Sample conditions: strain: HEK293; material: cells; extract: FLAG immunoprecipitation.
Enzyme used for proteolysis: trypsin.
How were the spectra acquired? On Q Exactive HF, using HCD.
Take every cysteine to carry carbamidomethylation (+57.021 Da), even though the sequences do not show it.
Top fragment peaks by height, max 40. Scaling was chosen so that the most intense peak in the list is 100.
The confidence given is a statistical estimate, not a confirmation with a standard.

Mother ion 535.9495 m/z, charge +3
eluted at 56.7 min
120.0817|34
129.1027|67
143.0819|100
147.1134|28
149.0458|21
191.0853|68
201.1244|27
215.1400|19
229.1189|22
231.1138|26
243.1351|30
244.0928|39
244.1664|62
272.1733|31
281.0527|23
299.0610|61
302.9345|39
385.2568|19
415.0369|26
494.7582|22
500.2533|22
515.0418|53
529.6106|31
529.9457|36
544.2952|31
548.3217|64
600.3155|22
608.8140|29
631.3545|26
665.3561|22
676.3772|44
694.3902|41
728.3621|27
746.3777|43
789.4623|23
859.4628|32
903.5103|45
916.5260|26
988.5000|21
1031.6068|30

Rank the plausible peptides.
#1 SMNEIKNLQYLPR | 0.90
#2 QFLEVELDQAREK as its M+1 isotope | 0.05
More than one sequence is compatible with the scan.

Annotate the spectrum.
a2 (191.0853) | y2 (272.1733) | y3 (385.2568) | precursor-H2O(3+) (529.9457) | y4 (548.3217) | y5 (676.3772) | y11(2+) (694.3902) | y6 (789.4623) | y7 (903.5103) | y8 (1031.6068)

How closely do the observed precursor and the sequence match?
The calculated m/z equals 535.9521; accordingly, the error equals -4.8 ppm.

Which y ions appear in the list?
y2, y3, y4, y5, y6, y7, y8 and y11.

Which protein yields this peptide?
Lysine-specific demethylase 9 (RSBN1, Q5VWQ0), residues 554 to 566.

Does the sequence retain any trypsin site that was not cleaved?
No cut occurred after K6, so the count is 1.